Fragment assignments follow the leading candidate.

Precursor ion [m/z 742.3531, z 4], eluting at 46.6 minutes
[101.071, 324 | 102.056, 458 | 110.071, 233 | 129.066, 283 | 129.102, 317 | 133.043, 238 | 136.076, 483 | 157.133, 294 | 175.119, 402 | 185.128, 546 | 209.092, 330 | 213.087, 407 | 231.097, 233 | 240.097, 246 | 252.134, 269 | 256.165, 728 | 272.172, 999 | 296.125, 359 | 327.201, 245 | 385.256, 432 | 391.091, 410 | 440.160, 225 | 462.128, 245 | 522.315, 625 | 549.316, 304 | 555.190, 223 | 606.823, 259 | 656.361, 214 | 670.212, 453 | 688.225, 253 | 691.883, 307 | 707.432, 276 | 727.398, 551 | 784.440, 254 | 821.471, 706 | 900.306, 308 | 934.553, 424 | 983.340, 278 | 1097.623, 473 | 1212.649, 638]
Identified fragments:
ion	m/z
y1 +R	175.12
y2 +P	272.17
y3 +L	385.26
y4 +H	522.32
y5 +K[+57.0215]	707.43
y6 +N	821.47
y7 +I	934.55
y8 +Y	1097.62
y8^2	549.32
y9 +D	1212.65
y9^2	606.82
y10^2 +V	656.36
y11^2 +A	691.88
y12^2 +A	727.40
b6	688.23
b8 +PD	900.31
b2-18	209.09
b4-18	440.16
b5-18	555.19
b6-18	670.21
b9-18	983.34
a1	102.06
internal AL-28	157.13
internal AL	185.13
internal DP	213.09
internal TE	231.10
internal AAL	256.17
internal AALA	327.20
internal C[+57.0215]DD	391.09
internal AC[+57.0215]DD	462.13
imm. Q	101.07
imm. H	110.07
imm. C(cam)	133.04
imm. Y	136.08
Candidate sequences:
#1 EPAC[+57.0215]DDPDTEQAALAAVDYINK[+57.0215]HLPR, probability 90%
Formula: C126H196N36O45S; Monoisotopic mass: 2965.3876 Da; Mass error: -1.5 ppm; Matched intensity: 89%; Bond coverage: 14 of 25; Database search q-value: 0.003

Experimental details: Sample: Homo sapiens. Proteins were subjected to digestion with trypsin. The mass spectrometer used was Q Exactive, with HCD as the fragmentation method.